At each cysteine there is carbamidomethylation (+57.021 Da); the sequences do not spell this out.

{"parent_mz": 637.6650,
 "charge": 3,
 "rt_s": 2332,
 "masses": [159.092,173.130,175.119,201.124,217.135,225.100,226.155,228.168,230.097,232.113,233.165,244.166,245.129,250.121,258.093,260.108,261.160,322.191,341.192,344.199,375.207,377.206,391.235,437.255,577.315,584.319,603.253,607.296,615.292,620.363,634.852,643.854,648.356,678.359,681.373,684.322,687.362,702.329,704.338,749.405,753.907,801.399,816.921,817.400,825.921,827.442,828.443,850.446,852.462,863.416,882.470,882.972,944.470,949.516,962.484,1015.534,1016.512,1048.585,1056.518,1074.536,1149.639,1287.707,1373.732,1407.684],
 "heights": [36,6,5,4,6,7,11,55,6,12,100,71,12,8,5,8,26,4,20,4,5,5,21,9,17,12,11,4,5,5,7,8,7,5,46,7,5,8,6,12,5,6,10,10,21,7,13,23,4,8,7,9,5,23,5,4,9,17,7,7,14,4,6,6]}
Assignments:
| m/z | ion |
|---|---|
| 233.17 | a2 |
| 244.17 | y2 |
| 159.09 | imm W |
| 261.16 | b2 |
| 850.45 | y7 |
| 949.52 | y8 |
| 391.24 | y3 |
| 825.92 | y14^2 |
| 577.32 | y4 |
| 1048.59 | y9 |
| 1149.64 | y10 |
| 749.41 | y6 |
| 245.13 | int. FP |
| 226.16 | y2-H2O |
| 817.40 | y14-NH3^2 |
| 816.92 | y14-H2O^2 |
| 437.26 | int. HTVV |
| 882.97 | y15^2+i |
| 863.42 | b7 |
| 643.85 | y11^2 |
| 225.10 | int. SH |
| 648.36 | y5 |
| 882.47 | y15^2 |
| 634.85 | y11-H2O^2 |
| 173.13 | int. TV-CO |
| 217.14 | int. FP-CO |
| 1373.73 | y12 |
| 375.21 | b3 |
| 962.48 | b8 |
| 678.36 | y12-H2O^2 |
| 687.36 | y12^2 |
| 944.47 | b8-H2O |
| 201.12 | int. TV |
| 607.30 | b5-H2O |
Suggested sequence: FLNYSHTVVTTAWFPK
Confidence: very high
Calculated mass: 1909.9727 Da
Explained intensity: 64%
Bond coverage: 14 of 15
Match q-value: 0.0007
Organism: Equus caballus
Measured neutral mass: 1909.973 Da
Termini: one end was not made by the enzyme

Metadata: Derived from Equus caballus. Ejaculates separated into seminal plasma and sperm pellet; proteins digested and analysed by Vanquish nanoLC with Orbitrap Exploris 240 in DDA mode; Sequest HT search against horse UniProt proteome, 1% FDR. Conditions of this sample: material: seminal plasma. Digestion of the proteins employed trypsin. Fragmentation technique: HCD.